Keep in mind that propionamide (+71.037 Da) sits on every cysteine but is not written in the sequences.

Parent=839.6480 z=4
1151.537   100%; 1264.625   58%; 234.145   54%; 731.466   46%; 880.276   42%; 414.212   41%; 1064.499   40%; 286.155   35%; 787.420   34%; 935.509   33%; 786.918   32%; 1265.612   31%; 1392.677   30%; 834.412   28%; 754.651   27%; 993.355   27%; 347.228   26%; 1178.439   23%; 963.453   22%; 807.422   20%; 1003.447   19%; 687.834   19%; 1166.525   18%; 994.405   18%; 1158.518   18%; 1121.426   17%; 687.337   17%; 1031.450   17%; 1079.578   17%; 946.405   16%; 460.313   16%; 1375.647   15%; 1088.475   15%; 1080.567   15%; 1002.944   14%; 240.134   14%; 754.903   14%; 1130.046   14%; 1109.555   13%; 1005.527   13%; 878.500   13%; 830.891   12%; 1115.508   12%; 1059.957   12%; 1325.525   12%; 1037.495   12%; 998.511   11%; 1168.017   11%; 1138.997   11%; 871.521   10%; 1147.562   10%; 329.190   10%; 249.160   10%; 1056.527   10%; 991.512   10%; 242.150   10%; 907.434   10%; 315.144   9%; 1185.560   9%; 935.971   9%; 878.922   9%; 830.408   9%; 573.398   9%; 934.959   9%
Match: EAESCDCLQGFQLTHSLGGGTGSGM[Oxidation]GTLLISK
P(correct): 50%
Alternatives: EAESCDCLQGFQLTHSLGGGTGSGM[Oxidation]GTLLLSK [50%]
Leucine and isoleucine cannot be told apart here.
Ion assignments under the best match: 234.145 = y2, 347.228 = y3, 460.313 = y4, 573.398 = y5, 731.466 = y7, 871.521 = y9-CH4SO, 878.500 = y8, 880.276 = b7, 935.509 = y9, 946.405 = b16++, 993.355 = b8, 1002.944 = b17++, 1003.447 = b17++ iso1, 1005.527 = y10-NH3, 1031.450 = b18++, 1059.957 = b19++, 1079.578 = y11, 1080.567 = y22-H2O++, 1088.475 = b20++, 1109.555 = y23-NH3++, 1121.426 = b9, 1138.997 = b21++, 1158.518 = b22-H2O++, 1178.439 = b10, 1325.525 = b11

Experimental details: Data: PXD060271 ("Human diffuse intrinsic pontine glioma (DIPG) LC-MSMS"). Source organism: Homo sapiens. Protease used: trypsin. Fragmentation: HCD; instrument: Q Exactive HF.